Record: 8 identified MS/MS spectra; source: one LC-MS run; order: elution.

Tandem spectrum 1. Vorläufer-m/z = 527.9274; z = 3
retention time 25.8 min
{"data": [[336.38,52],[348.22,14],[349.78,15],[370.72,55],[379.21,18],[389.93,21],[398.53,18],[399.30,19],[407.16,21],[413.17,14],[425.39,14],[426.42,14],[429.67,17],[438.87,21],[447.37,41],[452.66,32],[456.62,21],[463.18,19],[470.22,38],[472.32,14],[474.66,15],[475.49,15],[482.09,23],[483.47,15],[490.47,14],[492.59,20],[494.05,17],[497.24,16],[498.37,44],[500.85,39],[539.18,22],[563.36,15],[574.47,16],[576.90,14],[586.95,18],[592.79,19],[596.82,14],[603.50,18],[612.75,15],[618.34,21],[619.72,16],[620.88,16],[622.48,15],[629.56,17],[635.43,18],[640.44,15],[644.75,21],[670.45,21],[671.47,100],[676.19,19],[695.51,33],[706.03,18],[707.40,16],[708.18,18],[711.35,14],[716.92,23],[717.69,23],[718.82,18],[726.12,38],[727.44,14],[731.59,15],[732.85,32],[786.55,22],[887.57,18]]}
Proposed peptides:
1. AHTC(cam)PQTDPVQSLK - 99%
Explained intensity: 25%; Observed mass: 1580.760 Da; Residues whose order the peaks leave open: A1-C4, P5-Q6, S12-K14
Ions assigned:
y6^2+: 336.38
b8-H2O^2+: 447.37
b4: 470.22
y4: 475.49
y5: 574.47
b11^2+: 618.34
y6: 671.47
b6: 695.51
y7: 786.55
y8: 887.57

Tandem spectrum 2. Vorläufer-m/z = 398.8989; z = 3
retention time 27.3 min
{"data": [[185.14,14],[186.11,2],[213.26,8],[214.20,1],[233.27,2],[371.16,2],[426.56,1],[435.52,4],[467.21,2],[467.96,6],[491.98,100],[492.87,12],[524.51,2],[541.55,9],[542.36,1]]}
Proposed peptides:
1. LVIENPEKPR - 90%
Explained intensity: 82%; Observed mass: 1193.675 Da; Residues whose order the peaks leave open: N5-R10
Ions assigned:
a2: 185.14
b2: 213.26
y6^2+: 371.16
y7^2+: 435.52
y8^2+: 491.98
y9^2+: 541.55

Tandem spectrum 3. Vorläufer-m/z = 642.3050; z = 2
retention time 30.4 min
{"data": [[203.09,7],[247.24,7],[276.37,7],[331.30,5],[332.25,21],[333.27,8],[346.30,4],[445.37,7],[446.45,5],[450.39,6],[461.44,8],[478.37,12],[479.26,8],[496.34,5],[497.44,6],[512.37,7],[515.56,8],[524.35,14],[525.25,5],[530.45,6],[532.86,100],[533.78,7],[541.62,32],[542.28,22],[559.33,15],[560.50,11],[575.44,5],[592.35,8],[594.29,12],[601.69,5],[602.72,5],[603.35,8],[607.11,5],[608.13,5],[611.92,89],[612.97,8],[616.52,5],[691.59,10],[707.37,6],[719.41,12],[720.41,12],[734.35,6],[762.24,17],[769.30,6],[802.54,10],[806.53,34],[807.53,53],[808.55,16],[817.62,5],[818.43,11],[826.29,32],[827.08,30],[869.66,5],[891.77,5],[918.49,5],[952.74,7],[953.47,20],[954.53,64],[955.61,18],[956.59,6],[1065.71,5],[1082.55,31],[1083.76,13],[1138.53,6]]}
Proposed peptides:
1. TTQFSC(cam)NLGQK - 99%
Explained intensity: 21%; Observed mass: 1282.595 Da; Residues whose order the peaks leave open: G9-K11
Ions assigned:
b2: 203.09
b3: 331.30
y3: 332.25
y4: 445.37
a4: 450.39
b4: 478.37
y9^2+: 541.62
y5-NH3: 542.28
y5: 559.33
b6-H2O: 707.37
y6: 719.41
y7: 806.53
y8: 953.47

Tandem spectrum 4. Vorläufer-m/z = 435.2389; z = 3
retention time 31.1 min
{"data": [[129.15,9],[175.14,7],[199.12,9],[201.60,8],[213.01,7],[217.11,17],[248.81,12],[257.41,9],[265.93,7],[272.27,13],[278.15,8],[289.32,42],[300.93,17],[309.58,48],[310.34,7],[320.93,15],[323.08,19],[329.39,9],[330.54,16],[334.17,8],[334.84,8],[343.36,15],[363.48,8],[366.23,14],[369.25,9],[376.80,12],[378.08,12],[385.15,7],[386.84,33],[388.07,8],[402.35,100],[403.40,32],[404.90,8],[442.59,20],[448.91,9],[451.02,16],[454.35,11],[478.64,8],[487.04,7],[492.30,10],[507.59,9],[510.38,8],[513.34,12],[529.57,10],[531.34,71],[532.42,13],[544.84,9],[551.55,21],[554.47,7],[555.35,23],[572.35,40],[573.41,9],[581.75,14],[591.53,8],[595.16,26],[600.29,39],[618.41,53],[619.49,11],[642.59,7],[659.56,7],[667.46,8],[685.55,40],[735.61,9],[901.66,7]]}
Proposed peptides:
1. NSKIEISELNR via the M+1 peak - 90%
2. LC(cam)KEIEKDLR - 5%
Explained intensity: 58%; Observed mass: 1302.695 Da (M+1 peak); Residues whose order the peaks leave open: K3-E5
Ions assigned (top candidate):
y1: 175.14
y2-NH3: 272.27
y2: 289.32
y5-H2O^2+: 300.93
y5^2+: 309.58
b6^2+: 343.36
y6^2+: 366.23
b7^2+: 386.84
y3: 402.35
y3 isotope: 403.40
y4-H2O: 513.34
y4: 531.34
y4 isotope: 532.42
y9^2+: 551.55
b5-H2O: 554.47
b5: 572.35
b5 isotope: 573.41
y10^2+: 595.16
y5: 618.41
y5 isotope: 619.49
b6-H2O: 667.46
b6: 685.55
b8: 901.66

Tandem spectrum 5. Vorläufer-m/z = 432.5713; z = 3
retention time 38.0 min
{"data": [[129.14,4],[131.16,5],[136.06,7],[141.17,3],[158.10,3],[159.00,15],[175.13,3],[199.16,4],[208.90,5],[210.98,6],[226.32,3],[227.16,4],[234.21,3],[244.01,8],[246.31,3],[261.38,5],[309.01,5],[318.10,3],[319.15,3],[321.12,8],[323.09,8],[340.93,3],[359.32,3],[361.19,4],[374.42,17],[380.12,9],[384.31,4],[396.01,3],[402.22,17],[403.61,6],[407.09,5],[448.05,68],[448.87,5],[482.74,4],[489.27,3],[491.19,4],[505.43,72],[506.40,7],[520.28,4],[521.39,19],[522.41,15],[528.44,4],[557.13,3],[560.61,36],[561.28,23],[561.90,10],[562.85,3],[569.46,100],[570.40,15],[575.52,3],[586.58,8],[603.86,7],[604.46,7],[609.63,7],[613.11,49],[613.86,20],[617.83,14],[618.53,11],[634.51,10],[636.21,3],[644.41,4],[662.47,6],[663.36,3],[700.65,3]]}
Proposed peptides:
1. ASQDPYIFKVK - 99%
Explained intensity: 59%; Observed mass: 1294.692 Da; Residues whose order the peaks leave open: P5-Y6, V10-K11
Ions assigned:
y1-H2O: 129.14
a2: 131.16
imm Y: 136.06
b2: 159.00
y2: 246.31
y3: 374.42
y9^3+: 380.12
b4: 402.22
y7^2+: 448.05
y8^2+: 505.43
y4: 521.39
y9-H2O^2+: 560.61
y9^2+: 569.46
y10^2+: 613.11
y5: 634.51

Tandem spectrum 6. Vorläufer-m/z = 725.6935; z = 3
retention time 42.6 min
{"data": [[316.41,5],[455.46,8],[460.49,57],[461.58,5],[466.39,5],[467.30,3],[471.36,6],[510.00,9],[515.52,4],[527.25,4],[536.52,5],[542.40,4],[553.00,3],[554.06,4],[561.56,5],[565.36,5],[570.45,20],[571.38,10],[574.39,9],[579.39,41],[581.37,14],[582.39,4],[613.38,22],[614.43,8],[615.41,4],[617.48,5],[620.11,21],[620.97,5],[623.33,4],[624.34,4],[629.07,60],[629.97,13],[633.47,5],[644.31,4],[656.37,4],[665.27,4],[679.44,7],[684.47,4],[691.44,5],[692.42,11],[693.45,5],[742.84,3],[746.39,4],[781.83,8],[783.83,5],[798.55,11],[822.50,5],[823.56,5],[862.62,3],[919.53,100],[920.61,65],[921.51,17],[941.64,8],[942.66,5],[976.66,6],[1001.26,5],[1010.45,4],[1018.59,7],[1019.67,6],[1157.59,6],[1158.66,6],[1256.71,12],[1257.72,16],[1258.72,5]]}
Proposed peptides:
1. RGQLSAPAC(cam)SEVPLQDYQR - 99%
Explained intensity: 70%; Observed mass: 2174.059 Da; Residues whose order the peaks leave open: R1-L4, P7-C9, L14-Q15, Y17-R19
Ions assigned:
b4: 455.46
y7^2+: 460.49
y3: 466.39
b9^2+: 471.36
y8^2+: 510.00
b5: 542.40
b11-H2O^2+: 570.45
y9^2+: 574.39
b11^2+: 579.39
y4: 581.37
y4 isotope: 582.39
b6: 613.38
b6 isotope: 614.43
b12-H2O^2+: 620.11
b12^2+: 629.07
y5-H2O: 691.44
y5-NH3 or b7-H2O: 692.42
y6: 822.50
y7: 919.53
y7 isotope: 920.61
b9: 941.64
b9 isotope: 942.66
y8: 1018.59
b11: 1157.59
b11 isotope: 1158.66
b12: 1256.71

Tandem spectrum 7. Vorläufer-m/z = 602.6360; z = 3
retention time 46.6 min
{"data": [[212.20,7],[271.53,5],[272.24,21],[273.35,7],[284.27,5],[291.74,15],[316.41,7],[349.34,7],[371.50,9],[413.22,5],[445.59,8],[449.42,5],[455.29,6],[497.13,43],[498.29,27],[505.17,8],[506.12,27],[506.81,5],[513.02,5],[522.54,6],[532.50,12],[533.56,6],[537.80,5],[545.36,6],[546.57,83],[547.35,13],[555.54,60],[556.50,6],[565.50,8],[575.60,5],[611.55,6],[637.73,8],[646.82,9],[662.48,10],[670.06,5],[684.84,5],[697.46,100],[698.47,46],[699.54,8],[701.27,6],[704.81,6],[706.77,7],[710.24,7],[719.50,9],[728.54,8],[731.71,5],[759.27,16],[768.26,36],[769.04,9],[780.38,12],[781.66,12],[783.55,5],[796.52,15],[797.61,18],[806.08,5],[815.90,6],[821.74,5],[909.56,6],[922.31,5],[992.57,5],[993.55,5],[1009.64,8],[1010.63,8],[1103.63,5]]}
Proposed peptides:
1. RNPEPWETVDPNVPR - 99%
Explained intensity: 58%; Observed mass: 1804.886 Da; Residues whose order the peaks leave open: R1-W6, P11-N12, P14-R15
Ions assigned:
y2: 272.24
y5^2+: 291.74
y6^2+: 349.34
y3: 371.50
y8^2+: 449.42
b7^2+: 455.29
b8-H2O^2+ or b4: 497.13
b8^2+: 506.12
b9-H2O^2+: 546.57
b9^2+: 555.54
y6: 697.46
y6 isotope: 698.47
b13^2+ or y13^2+: 768.26
b6: 780.38
y7: 796.52
b7: 909.56
b8-H2O: 992.57
b8-NH3: 993.55

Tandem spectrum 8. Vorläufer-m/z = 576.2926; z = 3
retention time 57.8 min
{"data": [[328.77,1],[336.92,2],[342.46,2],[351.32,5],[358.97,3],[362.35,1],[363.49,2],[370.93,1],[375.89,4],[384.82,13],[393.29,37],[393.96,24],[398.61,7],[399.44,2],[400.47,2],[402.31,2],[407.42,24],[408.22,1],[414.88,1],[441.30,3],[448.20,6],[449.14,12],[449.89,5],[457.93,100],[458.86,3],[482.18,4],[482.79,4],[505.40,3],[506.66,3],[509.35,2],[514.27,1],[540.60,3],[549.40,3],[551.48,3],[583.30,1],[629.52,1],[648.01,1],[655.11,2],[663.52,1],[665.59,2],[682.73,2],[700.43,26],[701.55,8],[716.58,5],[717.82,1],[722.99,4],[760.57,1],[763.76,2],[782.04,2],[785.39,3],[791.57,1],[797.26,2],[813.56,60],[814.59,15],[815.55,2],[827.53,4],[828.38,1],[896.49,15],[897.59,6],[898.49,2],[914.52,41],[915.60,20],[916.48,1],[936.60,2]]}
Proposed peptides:
1. TYHINAIPTFQM(ox)FK - 99%
Explained intensity: 61%; Observed mass: 1725.856 Da; Residues whose order the peaks leave open: T1-A6, P8-T9, F10-Q11, M12-K14
Ions assigned:
b7^2+: 407.42
y3: 441.30
y7-H2O^2+ or y7-NH3^2+: 449.14
y7^2+: 457.93
b6: 700.43
b6 isotope: 701.55
y5: 716.58
b7 or y13^2+: 813.56
y7-H2O: 896.49
y7-H2O isotope: 897.59
y7: 914.52
y7 isotope: 915.60

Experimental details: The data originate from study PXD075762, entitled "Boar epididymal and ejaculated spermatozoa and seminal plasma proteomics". Sample organism: Sus scrofa domesticus. The study characterises the proteomes of boar epididymal spermatozoa, ejaculated spermatozoa and seminal plasma to identify seminal plasma proteins bound to ejaculated sperm. Pooled samples from several boars were separated by SDS-PAGE into 20 gel bands each, and each band was analysed by nanoLC-MS/MS, in technical triplicate for the sperm samples. Experimental condition: strain: Pietrain; material: epididymal spermatozoa; health: mature fertile; fraction: gel band 18; extract: SDS extraction, SDS-PAGE in-gel tryptic digest. For digestion, trypsin was used. Instrument: LTQ Orbitrap Velos, CID. Fragment m/z values are accurate only to about 0.5.